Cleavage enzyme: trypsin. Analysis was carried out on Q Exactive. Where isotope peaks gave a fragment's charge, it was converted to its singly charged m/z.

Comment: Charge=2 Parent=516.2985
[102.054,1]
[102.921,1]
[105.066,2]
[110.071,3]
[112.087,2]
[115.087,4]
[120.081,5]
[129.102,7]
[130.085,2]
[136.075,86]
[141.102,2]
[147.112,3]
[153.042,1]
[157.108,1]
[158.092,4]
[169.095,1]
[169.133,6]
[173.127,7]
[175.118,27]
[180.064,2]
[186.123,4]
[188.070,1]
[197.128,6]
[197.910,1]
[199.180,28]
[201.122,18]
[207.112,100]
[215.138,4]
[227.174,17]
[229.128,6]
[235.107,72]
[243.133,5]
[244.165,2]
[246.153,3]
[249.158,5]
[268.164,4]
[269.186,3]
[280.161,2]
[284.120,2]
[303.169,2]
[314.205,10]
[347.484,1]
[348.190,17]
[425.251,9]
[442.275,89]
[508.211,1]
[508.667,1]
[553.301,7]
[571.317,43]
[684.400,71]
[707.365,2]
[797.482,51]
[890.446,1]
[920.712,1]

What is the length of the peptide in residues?
9 residues in total.

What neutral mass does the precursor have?
Taking the proton mass 1.00728 off the m/z and then multiplying by 2 gives 1030.582 Da.

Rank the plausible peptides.
AYLLEPVAR
Confidence in the match: 0.99

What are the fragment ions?
y1 +R at 175.118, y2 +A at 246.153, y4 +PV at 442.275, y5 +E at 571.317, y6 +L at 684.400, y7 +L at 797.482, b2 +AY at 235.107, b3 +L at 348.190, y1-H2O at 157.108, y1-NH3 at 158.092, y2-NH3 at 229.128, y4-NH3 at 425.251, y5-H2O at 553.301, a2 at 207.112, internal-PV-CO at 169.133, internal-PV at 197.128, internal-LL-CO at 199.180, internal-LE-CO at 215.138, internal-LL at 227.174, internal-LE at 243.133, internal-PVA at 268.164, imm. E at 102.054, imm. R-NH3 at 112.087, imm. Y at 136.075

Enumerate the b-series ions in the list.
b2 and b3.

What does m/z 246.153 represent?
Assignment for m/z 246.153: y2, i.e. the last 2 residues (AR), charge 1+.